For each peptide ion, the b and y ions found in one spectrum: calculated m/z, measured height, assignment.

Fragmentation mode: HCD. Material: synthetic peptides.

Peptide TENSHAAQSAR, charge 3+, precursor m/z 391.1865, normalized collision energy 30
175.12,26 "y(1)";
231.10,22 "b(2)";
246.16,6 "y(2)";
266.65,3 "y(5)^2";
285.12,5 "b(5)^2";
302.16,2 "y(6)^2";
333.19,27 "y(3)";
370.69,66 "y(7)^2";
414.21,23 "y(8)^2";
461.25,24 "y(4)";
471.23,30 "y(9)^2";
532.28,72 "y(5)";
535.75,23 "y(10)^2";
569.23,3 "b(5)";
603.32,100 "y(6)";
740.38,17 "y(7)";
827.41,3 "y(8)"

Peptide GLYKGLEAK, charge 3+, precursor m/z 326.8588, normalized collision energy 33
147.11,100 "y(1)";
171.11,33 "b(2)";
218.15,58 "y(2)";
230.64,5 "y(4)^2";
259.15,7 "y(5)^2";
323.20,8 "y(6)^2";
347.19,14 "y(3)";
404.73,4 "y(7)^2";
460.28,19 "y(4)";
517.30,81 "y(5)";
519.29,2 "b(5)";
645.39,28 "y(6)"

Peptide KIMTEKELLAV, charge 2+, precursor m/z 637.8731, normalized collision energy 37
118.09,84 "y(1)";
189.12,100 "y(2)";
242.19,42 "b(2)";
373.23,24 "b(3)";
430.73,21 "b(7)^2";
603.32,58 "b(5)";
672.43,19 "y(6)";
731.41,44 "b(6)";
860.45,55 "b(7)";
973.54,54 "b(8)";
1086.62,18 "b(9)"

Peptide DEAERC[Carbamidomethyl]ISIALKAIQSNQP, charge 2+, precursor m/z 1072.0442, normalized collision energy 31
573.26,14 "y(5)";
573.27,14 "b(10)^2";
729.37,40 "b(13)^2";
771.92,12 "y(14)^2";
849.95,24 "b(15)^2";
849.97,24 "y(15)^2";
874.37,43 "b(7)";
885.48,20 "y(8)";
950.01,14 "y(17)^2";
950.48,34 "b(17)^2";
961.40,19 "b(8)";
1014.51,100 "b(18)^2";
1014.53,100 "y(18)^2";
1074.49,65 "b(9)";
1145.53,42 "b(10)";
1258.61,68 "b(11)";
1386.70,29 "b(12)"

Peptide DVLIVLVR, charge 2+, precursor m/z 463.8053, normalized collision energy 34
175.12,17 "y(1)";
215.10,66 "b(2)";
243.67,1 "y(4)^2";
274.19,8 "y(2)";
300.22,1 "y(5)^2";
328.19,31 "b(3)";
356.76,1 "y(6)^2";
387.27,23 "y(3)";
441.27,4 "b(4)";
486.34,100 "y(4)";
540.34,1 "b(5)";
599.42,76 "y(5)";
712.51,71 "y(6)"

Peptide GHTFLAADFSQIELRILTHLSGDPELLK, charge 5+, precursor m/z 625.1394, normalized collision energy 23
147.11,4 "y(1)";
187.14,2 "y(3)^2";
195.09,1 "b(2)";
278.65,3 "b(5)^2";
296.14,2 "b(3)";
314.17,15 "b(6)^2";
349.68,19 "b(7)^2";
407.20,13 "b(8)^2";
443.20,9 "b(4)";
480.73,5 "b(9)^2";
524.25,4 "b(10)^2";
554.80,3 "y(10)^2";
556.29,29 "b(5)";
569.01,3 "y(15)^3";
599.38,15 "y(5)";
605.33,3 "y(11)^2";
612.02,7 "y(16)^3";
627.32,61 "b(6)";
638.35,2 "b(17)^3";
649.71,27 "y(17)^3";
661.87,2 "y(12)^2";
692.40,32 "y(18)^3";
698.36,17 "b(7)";
721.41,100 "y(19)^3";
770.43,52 "y(20)^3";
771.42,29 "y(7)";
803.43,9 "b(22)^3";
808.78,64 "y(21)^3";
813.39,32 "b(8)";
832.46,31 "y(22)^3";
856.13,4 "y(23)^3";
858.46,7 "y(8)"

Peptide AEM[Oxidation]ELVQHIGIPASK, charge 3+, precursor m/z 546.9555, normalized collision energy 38
147.11,12 "y(1)";
201.09,25 "b(2)";
201.62,2 "y(4)^2";
234.14,34 "y(2)";
305.18,9 "y(3)";
343.22,1 "y(7)^2";
348.12,6 "b(3)";
402.23,100 "y(4)";
411.75,11 "y(8)^2";
475.77,2 "y(9)^2";
477.16,4 "b(4)";
477.72,1 "b(8)^2";
515.32,4 "y(5)";
525.31,7 "y(10)^2";
562.77,1 "b(10)^2";
572.34,31 "y(6)";
581.85,5 "y(11)^2";
590.25,1 "b(5)";
646.37,4 "y(12)^2";
685.42,15 "y(7)";
689.32,1 "b(6)";
719.89,1 "y(13)^2";
822.48,12 "y(8)";
950.54,3 "y(9)";
954.43,1 "b(8)";
1049.61,3 "y(10)";
1124.54,1 "b(10)";
1162.69,1 "y(11)";
1291.74,1 "y(12)"

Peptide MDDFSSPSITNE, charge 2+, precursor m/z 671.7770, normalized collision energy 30
148.06,35 "y(1)";
247.07,32 "b(2)";
262.10,73 "y(2)";
362.10,71 "b(3)";
363.15,59 "y(3)";
476.24,7 "y(4)";
509.17,15 "b(4)";
563.27,2 "y(5)";
596.20,13 "b(5)";
660.32,100 "y(6)";
683.23,25 "b(6)";
747.35,18 "y(7)";
834.38,4 "y(8)";
867.32,15 "b(8)";
980.40,6 "b(9)";
1081.45,4 "b(10)"

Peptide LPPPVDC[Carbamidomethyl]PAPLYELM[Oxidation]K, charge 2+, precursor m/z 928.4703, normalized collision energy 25
147.11,1 "y(1)";
211.14,22 "b(2)";
294.15,5 "y(2)";
308.20,5 "b(3)";
407.23,3 "y(3)";
504.32,2 "b(5)";
536.27,1 "y(4)";
619.34,12 "b(6)";
699.34,2 "y(5)";
774.88,2 "y(13)^2";
779.38,3 "b(7)";
823.40,100 "y(14)^2";
871.93,70 "y(15)^2";
909.48,5 "y(7)";
947.47,5 "b(9)";
1077.56,6 "y(9)";
1157.60,2 "b(11)";
1237.60,10 "y(10)";
1320.67,1 "b(12)";
1352.62,3 "y(11)";
1449.71,3 "b(13)";
1548.74,5 "y(13)";
1562.79,1 "b(14)";
1645.80,16 "y(14)"

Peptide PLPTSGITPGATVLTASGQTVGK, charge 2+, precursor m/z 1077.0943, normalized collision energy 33
147.11,8 "y(1)";
204.13,26 "y(2)";
211.14,27 "b(2)";
303.20,11 "y(3)";
404.25,13 "y(4)";
409.24,6 "b(4)";
496.28,7 "b(5)";
553.30,16 "b(6)";
589.33,18 "y(6)";
666.38,20 "b(7)";
676.36,29 "y(7)";
747.40,24 "y(8)";
767.43,20 "b(8)";
848.45,30 "y(9)";
961.53,25 "y(10)";
972.03,15 "y(21)^2";
1060.60,9 "y(11)";
1161.65,17 "y(12)";
1289.71,13 "y(14)";
1386.76,100 "y(15)";
1487.81,38 "y(16)"

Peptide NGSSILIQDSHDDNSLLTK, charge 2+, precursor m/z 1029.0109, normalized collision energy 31
147.11,30 "y(1)";
172.07,28 "b(2)";
248.16,96 "y(2)";
259.10,27 "b(3)";
346.14,40 "b(4)";
361.24,53 "y(3)";
459.22,40 "b(5)";
474.33,13 "y(4)";
561.36,14 "y(5)";
572.30,34 "b(6)";
675.40,38 "y(6)";
685.39,13 "b(7)";
686.82,16 "y(12)^2";
743.36,22 "y(13)^2";
748.83,5 "b(14)^2";
790.43,32 "y(7)";
792.35,14 "b(15)^2";
799.90,39 "y(14)^2";
856.45,18 "y(15)^2";
899.96,15 "y(16)^2";
905.46,41 "y(8)";
928.47,5 "b(9)";
943.48,10 "y(17)^2";
971.99,7 "y(18)^2";
1042.52,36 "y(9)";
1129.55,66 "y(10)";
1152.56,4 "b(11)";
1244.58,67 "y(11)";
1372.63,87 "y(12)";
1382.62,14 "b(13)";
1485.72,100 "y(13)";
1496.66,8 "b(14)";
1598.80,60 "y(14)";
1696.78,10 "b(16)";
1711.89,6 "y(15)";
1809.86,11 "b(17)"

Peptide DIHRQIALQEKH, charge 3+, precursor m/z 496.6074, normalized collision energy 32
156.08,100 "y(1)";
229.12,3 "b(2)";
261.64,2 "b(4)^2";
271.14,1 "y(4)^2";
284.17,9 "y(2)";
325.67,35 "b(5)^2";
327.68,5 "y(5)^2";
363.20,2 "y(6)^2";
366.18,6 "b(3)";
382.21,23 "b(6)^2";
413.21,7 "y(3)";
417.73,32 "b(7)^2";
419.74,1 "y(7)^2";
474.27,7 "b(8)^2";
522.28,6 "b(4)";
538.30,7 "b(9)^2";
541.27,7 "y(4)";
561.82,12 "y(9)^2";
602.83,5 "b(10)^2";
630.35,29 "y(10)^2";
650.34,12 "b(5)";
654.36,13 "y(5)";
666.87,4 "b(11)^2";
725.39,11 "y(6)";
763.42,6 "b(6)";
834.46,9 "b(7)";
838.48,1 "y(7)";
947.54,7 "b(8)";
1075.60,4 "b(9)";
1204.64,3 "b(10)"

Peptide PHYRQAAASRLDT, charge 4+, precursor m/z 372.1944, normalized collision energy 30
120.07,48 "y(1)";
228.12,6 "b(5)^3";
235.09,8 "y(2)";
235.12,63 "b(2)";
251.80,3 "b(6)^3";
277.65,10 "b(4)^2";
341.67,42 "b(5)^2";
348.18,11 "y(3)";
377.19,100 "b(6)^2";
380.20,51 "b(10)^3";
412.71,45 "b(7)^2";
417.89,10 "y(11)^3";
448.23,15 "b(8)^2";
456.24,24 "b(12)^3";
491.75,4 "b(9)^2";
504.28,8 "y(4)";
554.28,2 "b(4)";
569.80,2 "b(10)^2";
591.31,31 "y(5)";
626.33,8 "y(11)^2";
662.35,14 "y(6)";
682.34,4 "b(5)";
753.38,4 "b(6)";
824.42,2 "b(7)"